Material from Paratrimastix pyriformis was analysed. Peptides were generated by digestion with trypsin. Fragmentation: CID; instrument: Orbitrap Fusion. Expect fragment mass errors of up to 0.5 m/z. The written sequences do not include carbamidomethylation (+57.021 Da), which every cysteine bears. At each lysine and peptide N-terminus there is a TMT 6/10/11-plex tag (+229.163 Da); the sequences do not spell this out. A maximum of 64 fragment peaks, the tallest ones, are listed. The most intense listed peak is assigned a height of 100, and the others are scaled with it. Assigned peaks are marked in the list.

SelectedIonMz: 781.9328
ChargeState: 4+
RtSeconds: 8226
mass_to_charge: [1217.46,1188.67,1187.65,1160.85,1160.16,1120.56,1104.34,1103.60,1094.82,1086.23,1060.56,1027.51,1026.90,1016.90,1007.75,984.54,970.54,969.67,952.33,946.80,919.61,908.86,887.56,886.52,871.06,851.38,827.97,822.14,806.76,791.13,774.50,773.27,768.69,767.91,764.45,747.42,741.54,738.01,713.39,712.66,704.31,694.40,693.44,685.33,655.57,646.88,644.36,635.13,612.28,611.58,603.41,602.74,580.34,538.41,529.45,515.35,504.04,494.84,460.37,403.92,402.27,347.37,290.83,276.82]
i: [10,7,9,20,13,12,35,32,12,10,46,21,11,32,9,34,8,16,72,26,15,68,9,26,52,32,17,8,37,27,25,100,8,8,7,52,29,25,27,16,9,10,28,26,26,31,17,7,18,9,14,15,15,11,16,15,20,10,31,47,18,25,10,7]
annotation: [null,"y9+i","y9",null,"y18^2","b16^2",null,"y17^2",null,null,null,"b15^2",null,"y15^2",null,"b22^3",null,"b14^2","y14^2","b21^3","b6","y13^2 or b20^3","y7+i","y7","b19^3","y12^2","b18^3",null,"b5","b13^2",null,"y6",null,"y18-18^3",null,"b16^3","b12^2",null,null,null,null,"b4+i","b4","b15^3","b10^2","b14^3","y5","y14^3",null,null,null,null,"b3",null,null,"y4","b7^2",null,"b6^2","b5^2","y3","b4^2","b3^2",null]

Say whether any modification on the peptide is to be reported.
Negative.

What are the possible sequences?
HNVLIISSESDGVKDWLEEINIR (confidence 99%)